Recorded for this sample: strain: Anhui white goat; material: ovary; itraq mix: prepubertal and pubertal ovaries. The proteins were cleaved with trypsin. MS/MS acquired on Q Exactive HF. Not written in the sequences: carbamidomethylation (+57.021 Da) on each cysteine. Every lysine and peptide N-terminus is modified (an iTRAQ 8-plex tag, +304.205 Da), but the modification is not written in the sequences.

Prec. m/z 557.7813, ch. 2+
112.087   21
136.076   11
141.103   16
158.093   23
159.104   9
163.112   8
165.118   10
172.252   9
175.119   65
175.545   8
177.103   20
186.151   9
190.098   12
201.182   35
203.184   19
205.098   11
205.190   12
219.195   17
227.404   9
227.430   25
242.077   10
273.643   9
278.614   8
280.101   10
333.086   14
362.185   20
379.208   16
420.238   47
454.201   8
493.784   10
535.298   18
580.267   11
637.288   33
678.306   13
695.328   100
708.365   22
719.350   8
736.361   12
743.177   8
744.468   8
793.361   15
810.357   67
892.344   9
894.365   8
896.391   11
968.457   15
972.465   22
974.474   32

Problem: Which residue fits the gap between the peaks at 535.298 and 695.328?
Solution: It works out to 160.030, which fits cysteine (C) with carbamidomethylation (residue mass 160.031).

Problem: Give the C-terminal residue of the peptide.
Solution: Arginine, i.e. R.

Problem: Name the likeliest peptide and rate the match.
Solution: {"DCGVGFR": 0.95}

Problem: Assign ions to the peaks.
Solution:
- 175.119: y1+
- 379.208: y3+
- 535.298: y5+
- 695.328: y6+
- 420.238: b1+
- 580.267: b2+
- 637.288: b3+
- 736.361: b4+
- 158.093: y1-NH3+
- 362.185: y3-NH3+
- 678.306: y6-NH3+
- 708.365: a4+
- 112.087: immonium R-NH3

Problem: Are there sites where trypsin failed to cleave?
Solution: None present.

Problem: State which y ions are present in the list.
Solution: y1, y3, y5 and y6.

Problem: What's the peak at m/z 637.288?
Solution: The signal at m/z 637.288 is annotated b3+: the first 3 residues (DCG), charge 1+.